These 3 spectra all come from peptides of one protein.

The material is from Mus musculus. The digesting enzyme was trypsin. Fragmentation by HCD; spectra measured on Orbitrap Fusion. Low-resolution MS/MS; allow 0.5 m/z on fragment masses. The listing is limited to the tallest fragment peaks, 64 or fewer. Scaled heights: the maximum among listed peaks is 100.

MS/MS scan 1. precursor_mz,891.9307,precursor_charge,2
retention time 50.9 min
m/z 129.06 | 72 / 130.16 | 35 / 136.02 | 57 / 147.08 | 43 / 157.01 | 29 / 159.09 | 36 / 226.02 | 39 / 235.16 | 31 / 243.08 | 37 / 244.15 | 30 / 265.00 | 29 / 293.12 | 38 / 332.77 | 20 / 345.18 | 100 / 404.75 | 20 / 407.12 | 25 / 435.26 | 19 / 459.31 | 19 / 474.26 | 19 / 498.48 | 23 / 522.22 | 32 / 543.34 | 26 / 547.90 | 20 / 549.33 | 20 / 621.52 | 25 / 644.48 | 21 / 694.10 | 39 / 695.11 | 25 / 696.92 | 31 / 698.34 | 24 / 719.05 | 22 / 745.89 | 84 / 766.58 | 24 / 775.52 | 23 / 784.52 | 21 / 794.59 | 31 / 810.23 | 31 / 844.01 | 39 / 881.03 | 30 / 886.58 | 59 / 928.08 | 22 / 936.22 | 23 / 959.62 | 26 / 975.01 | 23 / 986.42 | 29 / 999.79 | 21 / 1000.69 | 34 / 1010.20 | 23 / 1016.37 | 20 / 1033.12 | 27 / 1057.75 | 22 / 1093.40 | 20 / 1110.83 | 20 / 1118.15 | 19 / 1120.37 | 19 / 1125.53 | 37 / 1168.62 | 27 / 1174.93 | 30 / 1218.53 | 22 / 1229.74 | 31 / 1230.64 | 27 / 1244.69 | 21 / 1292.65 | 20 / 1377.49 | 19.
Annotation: 147.08 -> y1+; 345.18 -> y3+; 474.26 -> y4+; 644.48 -> y6+; 886.58 -> y8+; 1229.74 -> y11+; 745.89 -> y13++; 293.12 -> b2+; 407.12 -> b3+; 129.06 -> y1-H2O+; 1292.65 -> b11-NH3+; 265.00 -> a2+; 1230.64 -> y11+ 13C
Rank 1: YENFDDIKNGLEPTK 98%

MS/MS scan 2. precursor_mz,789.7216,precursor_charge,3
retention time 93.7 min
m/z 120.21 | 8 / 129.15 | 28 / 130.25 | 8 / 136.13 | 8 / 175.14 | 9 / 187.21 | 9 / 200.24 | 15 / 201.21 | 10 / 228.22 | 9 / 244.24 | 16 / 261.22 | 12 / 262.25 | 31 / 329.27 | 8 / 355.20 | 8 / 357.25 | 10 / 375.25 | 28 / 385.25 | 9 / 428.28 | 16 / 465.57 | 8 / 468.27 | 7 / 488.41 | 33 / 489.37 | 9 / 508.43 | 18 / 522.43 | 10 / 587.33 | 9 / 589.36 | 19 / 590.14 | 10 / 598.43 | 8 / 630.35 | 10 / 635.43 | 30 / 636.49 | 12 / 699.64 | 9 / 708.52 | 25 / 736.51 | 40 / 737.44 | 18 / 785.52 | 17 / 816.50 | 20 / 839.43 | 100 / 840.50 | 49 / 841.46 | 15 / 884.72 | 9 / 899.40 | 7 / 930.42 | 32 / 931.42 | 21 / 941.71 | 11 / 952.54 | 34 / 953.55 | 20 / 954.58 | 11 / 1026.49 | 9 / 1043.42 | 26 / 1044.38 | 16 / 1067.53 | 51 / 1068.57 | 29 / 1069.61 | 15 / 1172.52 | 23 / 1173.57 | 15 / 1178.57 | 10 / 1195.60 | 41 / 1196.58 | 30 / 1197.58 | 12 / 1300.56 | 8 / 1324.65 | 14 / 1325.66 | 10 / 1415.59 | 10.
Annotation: 175.14 -> y1+; 262.25 -> y2+; 375.25 -> y3+; 488.41 -> y4+; 635.43 -> y5+; 736.51 -> y6+; 839.43 -> y7+; 952.54 -> y8+; 1067.53 -> y9+; 1195.60 -> y10+; 598.43 -> y10++; 1324.65 -> y11+; 200.24 -> b2+; 329.27 -> b3+; 428.28 -> b4+; 630.35 -> b6+; 930.42 -> b9+; 465.57 -> b9++; 1043.42 -> b10+; 522.43 -> b10++; 1172.52 -> b11+; 1300.56 -> b12+; 1415.59 -> b13+; 708.52 -> b13++; 357.25 -> y3-H2O+; 1178.57 -> y10-NH3+; 589.36 -> y10-H2O++; 1026.49 -> b10-NH3+; 816.50 -> b15++ or b8+; 120.21 -> Imm-F; 489.37 -> y4+ 13C; 636.49 -> y5+ 13C; 737.44 -> y6+ 13C; 840.50 -> y7+ 13C; 931.42 -> b9+ 13C; 953.55 -> y8+ 13C; 1044.38 -> b10+ 13C; 1068.57 -> y9+ 13C; 1173.57 -> b11+ 13C; 1196.58 -> y10+ 13C; 1325.66 -> y11+ 13C
Rank 1: AKEVSDGENLEQDLCTFLISR 99%

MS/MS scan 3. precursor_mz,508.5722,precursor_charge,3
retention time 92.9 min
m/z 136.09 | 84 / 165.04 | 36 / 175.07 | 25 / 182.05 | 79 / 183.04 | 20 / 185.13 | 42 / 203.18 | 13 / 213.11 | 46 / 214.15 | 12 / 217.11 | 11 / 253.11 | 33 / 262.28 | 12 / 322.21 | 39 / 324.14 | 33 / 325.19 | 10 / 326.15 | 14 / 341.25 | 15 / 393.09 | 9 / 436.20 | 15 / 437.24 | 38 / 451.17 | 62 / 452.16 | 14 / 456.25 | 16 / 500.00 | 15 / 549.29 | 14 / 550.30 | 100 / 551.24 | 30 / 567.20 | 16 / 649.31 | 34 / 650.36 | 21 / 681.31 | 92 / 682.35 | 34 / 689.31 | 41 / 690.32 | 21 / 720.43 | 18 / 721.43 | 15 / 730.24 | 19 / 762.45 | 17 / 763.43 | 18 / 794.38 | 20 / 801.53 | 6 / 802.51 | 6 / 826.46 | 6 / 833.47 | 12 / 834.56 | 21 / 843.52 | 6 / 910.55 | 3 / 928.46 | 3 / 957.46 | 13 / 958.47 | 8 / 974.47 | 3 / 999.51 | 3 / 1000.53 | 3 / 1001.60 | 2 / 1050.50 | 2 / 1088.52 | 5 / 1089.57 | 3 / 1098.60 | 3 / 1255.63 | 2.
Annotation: 322.21 -> y2+; 451.17 -> y3+; 550.30 -> y4+; 681.31 -> y5+; 341.25 -> y5++; 794.38 -> y6+; 957.46 -> y7+; 1088.52 -> y8+; 436.20 -> b4+; 567.20 -> b5+; 730.24 -> b6+; 843.52 -> b7+; 974.47 -> b8+; 175.07 -> y1+ or b2+; 136.09 -> Imm-Y; 452.16 -> y3+ 13C; 551.24 -> y4+ 13C; 682.35 -> y5+ 13C; 958.47 -> y7+ 13C; 1089.57 -> y8+ 13C
Rank 1: SSNFMYLMVEFR 99%

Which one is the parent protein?
Phosphatidylinositol 3-kinase catalytic subunit type 3 (Pik3c3, Q6PF93).

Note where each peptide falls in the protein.
SSNFMYLMVEFR (211-222), YENFDDIKNGLEPTK (405-419), AKEVSDGENLEQDLCTFLISR (462-482).

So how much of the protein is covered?
They cover 48 of 887 residues (5%).